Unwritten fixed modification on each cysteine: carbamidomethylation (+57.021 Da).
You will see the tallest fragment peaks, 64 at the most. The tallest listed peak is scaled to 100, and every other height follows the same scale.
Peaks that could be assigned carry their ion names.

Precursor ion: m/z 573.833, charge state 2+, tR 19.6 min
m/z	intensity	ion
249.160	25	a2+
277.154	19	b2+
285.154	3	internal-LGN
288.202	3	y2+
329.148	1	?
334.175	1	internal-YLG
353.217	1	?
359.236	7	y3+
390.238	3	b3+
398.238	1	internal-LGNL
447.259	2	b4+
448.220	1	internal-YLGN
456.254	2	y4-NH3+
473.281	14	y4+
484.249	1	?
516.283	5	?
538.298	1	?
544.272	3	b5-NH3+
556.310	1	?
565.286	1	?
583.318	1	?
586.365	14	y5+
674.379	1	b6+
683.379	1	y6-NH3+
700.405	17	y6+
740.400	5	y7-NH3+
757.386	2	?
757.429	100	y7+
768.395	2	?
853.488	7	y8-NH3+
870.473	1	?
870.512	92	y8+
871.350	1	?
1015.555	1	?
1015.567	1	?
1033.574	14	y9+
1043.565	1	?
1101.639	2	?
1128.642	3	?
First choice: LYLGNLNALR, 99%
PTMs: none; Elemental formula: C52H87N15O14; Monoisotopic mass: 1145.6557 Da; Share of listed intensity explained: 92%; Backbone bonds with an ion: 8 of 9; Source protein: GDP-mannose 4,6-dehydratase (gmd, B2URI9); Position in protein: 220-229; Measured neutral mass: 1145.651 Da; Residues whose order the peaks leave open: L9-R10

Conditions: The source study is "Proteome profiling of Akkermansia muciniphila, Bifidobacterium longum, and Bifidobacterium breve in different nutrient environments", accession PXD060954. The specimen is from Akkermansia muciniphila ATCC BAA-835. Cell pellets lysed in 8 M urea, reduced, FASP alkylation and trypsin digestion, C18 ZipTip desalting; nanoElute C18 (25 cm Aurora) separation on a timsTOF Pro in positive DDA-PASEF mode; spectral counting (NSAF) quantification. Proteolysis: trypsin. Data acquired on timsTOF Pro.